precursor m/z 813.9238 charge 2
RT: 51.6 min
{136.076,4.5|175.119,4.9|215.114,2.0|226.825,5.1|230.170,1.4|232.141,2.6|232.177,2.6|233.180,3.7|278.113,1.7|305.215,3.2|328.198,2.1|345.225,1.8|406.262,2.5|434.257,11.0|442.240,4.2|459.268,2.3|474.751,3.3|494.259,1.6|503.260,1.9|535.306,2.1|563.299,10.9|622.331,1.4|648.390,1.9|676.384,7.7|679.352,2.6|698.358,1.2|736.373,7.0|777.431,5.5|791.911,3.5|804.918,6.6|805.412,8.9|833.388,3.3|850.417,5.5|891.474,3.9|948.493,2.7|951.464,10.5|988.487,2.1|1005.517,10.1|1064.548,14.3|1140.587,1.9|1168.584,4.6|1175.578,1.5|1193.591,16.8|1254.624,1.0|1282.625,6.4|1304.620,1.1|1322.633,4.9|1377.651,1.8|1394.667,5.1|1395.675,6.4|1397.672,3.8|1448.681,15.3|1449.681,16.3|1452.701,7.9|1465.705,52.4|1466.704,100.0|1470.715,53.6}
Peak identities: 136.076: immonium Y, 175.119: y1, 215.114: y2-NH3, 232.141: y2, 278.113: GGY internal, 305.215: intact tag, 328.198: y3-NH3, 345.225: y3, 406.262: a1, 434.257: b1, 442.240: y4-NH3, 459.268: y4, 535.306: a2, 563.299: b2, 622.331: y5, 648.390: a3, 676.384: b3, 679.352: y6, 736.373: y7, 777.431: b4, 804.918: precursor-H2O²⁺, 805.412: precursor-NH3²⁺, 833.388: y8-NH3, 850.417: y8, 891.474: b5, 948.493: b6, 951.464: y9, 988.487: b7-NH3, 1005.517: b7, 1064.548: y10, 1140.587: a8, 1168.584: b8, 1175.578: y11-H2O, 1193.591: y11, 1254.624: a9, 1282.625: b9
Best hit: (tmtpro)-EELTNGGYNIGR (confidence 0.99)
PTMs: a TMTpro tag on the N-terminus
Formula: C63[13C]7H112N18[15N]2O24
Monoisotopic mass: 1625.8334 Da
Mass error: -0.2 ppm
Neutral mass: 1625.833 Da
Stretches of unproven order: none

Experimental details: Peptides were generated by digestion with trypsin. The spectra were recorded on Orbitrap Fusion Lumos.